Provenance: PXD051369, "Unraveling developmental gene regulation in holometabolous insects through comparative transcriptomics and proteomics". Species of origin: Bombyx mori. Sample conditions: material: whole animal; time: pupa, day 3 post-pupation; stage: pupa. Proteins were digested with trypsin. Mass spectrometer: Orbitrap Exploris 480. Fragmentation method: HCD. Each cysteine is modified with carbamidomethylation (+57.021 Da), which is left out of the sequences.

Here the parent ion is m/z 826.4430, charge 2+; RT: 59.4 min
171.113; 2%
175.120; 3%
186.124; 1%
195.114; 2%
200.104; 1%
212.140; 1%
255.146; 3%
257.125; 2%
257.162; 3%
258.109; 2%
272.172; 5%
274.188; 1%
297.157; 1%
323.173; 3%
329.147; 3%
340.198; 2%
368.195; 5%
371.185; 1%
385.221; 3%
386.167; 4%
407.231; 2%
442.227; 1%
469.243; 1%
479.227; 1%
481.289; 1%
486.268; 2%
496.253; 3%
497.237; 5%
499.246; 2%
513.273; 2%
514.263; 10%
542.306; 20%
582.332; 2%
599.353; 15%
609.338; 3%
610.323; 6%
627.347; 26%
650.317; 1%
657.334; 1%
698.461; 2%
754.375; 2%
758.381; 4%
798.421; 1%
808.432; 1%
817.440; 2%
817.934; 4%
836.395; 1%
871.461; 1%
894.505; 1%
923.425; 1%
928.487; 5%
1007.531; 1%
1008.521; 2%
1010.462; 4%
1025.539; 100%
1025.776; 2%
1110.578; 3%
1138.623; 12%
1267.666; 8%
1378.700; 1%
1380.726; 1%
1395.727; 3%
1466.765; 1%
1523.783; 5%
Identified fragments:
- y1 +R, 175.120
- y2 +P, 272.172
- y5 +GNV, 542.306
- y6 +D, 657.334
- y7 +T, 758.381
- y8 +L, 871.461
- y9 +G, 928.487
- y10 +P, 1025.539
- y10²⁺, 513.273
- y11 +I, 1138.623
- y12 +E, 1267.666
- y13 +Q, 1395.727
- y14 +A, 1466.765
- y15 +G, 1523.783
- b2 +KG, 186.124
- b3 +A, 257.162
- b4 +Q, 385.221
- b5 +E, 514.263
- b6 +I, 627.347
- b9 +PGL, 894.505
- b11 +TD, 1110.578
- b14 +GNV, 1380.726
- y2-NH3, 255.146
- y10-H2O, 1007.531
- y10-NH3, 1008.521
- y13-NH3, 1378.700
- b4-NH3, 368.195
- b5-H2O, 496.253
- b5-NH3, 497.237
- b6-H2O, 609.338
- b6-NH3, 610.323
- a5, 486.268
- a6, 599.353
- p-H2O²⁺, 817.440
- p-NH3²⁺, 817.934
- internal GL, 171.113
- internal AQ, 200.104
- internal GAQ, 257.125
- internal QE, 258.109
- internal AQE, 329.147
- internal GAQE, 386.167
- internal AQEI, 442.227
Proposed peptide: KGAQEIPGLTDGNVPR - high
Modifications: none
Elemental formula: C70H118N22O24
Calculated monoisotopic mass: 1650.8689 Da
Precursor error: +1.5 ppm
Matched intensity: 88%
Protein: 40S ribosomal protein S6 (RpS6, Q5UAN8)
Location: 116-131
Organism: Bombyx mori
Observed mass: 1650.871 Da